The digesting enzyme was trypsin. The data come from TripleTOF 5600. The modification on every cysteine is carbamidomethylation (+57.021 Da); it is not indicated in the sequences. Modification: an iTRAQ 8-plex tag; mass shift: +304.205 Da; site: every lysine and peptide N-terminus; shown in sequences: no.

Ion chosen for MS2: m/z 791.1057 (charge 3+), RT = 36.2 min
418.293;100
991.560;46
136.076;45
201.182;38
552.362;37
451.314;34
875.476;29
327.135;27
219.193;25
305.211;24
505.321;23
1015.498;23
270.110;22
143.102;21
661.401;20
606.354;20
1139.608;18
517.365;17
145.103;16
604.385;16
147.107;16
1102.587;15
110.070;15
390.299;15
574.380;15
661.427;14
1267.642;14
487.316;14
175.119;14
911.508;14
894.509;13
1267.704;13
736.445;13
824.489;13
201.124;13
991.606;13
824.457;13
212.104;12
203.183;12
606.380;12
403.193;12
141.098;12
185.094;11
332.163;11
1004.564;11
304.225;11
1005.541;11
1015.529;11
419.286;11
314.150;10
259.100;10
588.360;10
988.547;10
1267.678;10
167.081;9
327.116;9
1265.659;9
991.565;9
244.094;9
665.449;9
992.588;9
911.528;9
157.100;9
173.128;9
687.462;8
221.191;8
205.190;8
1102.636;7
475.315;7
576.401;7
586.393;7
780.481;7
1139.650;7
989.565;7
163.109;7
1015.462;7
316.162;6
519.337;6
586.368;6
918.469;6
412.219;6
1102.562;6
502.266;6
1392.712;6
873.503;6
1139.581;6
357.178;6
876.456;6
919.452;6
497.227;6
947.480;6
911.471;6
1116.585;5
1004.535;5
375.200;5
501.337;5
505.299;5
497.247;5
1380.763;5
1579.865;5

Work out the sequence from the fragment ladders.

At charge 3+, a precursor m/z of 791.1057 gives a neutral mass of 2370.295 Da.

Reading the y ions from the C-terminus, with water plus a proton (19.018) as the start:
y1 451.314: +432.296 = K(+304.21)
y2 552.362: +101.048 = T
y3 665.449: +113.087 = L/I
y4 780.481: +115.032 = D
y5 894.509: +114.028 = N
y6 991.565: +97.056 = P
Delta mass, final y ion to intact peptide (MH+): 1379.74 = a gap, not read here

b ions read from the N-terminal end; the starting point is a proton (1.007):
b1 418.293: +417.286 = L/I with the terminal +304.21
b2 505.321: +87.028 = S
b3 604.385: +99.064 = V
b5 824.489: +220.104 = a mass that would fit G + Y
b6 911.508: +87.019 = S
b8 1139.608: +228.100 = a mass that would fit D + L/I, or E + V, or M + P, or N + N
b9 1267.678: +128.070 = Q
b10 1380.763: +113.085 = L/I

These steps get as far as LSV[gap 220.104]S[gap 228.100]QLPNDLTK, leaving the gaps open. L = Leu or Ile.

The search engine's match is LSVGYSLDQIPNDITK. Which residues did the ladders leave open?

220.104 Da is GY, whose residues add up to 220.085.
228.100 Da is LD, whose residues add up to 228.111.
The whole peptide comes to 2370.326 Da, against 2370.295 measured.

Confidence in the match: very strong
Fragment ions:
  418.293 b1
  136.076 imm Y
  552.362 y2
  451.314 y1
  875.476 y13-H2O^2
  305.211 intact tag
  505.321 b2
  1139.608 b8
  604.385 b3
  390.299 a1
  661.427 b4
  487.316 b2-H2O
  911.508 b6
  894.509 y5
  824.489 b5
  1267.678 b9
  991.565 y6
  665.449 y3
  576.401 a3
  586.393 b3-H2O
  780.481 y4
  1380.763 b10
Likely co-fragmented peptide: LTSPGDLNYPSFAVEFGADHGEVK [z=4] - b2 519.337, y4 736.445, y5 873.503, y8 1116.585, b9 1265.659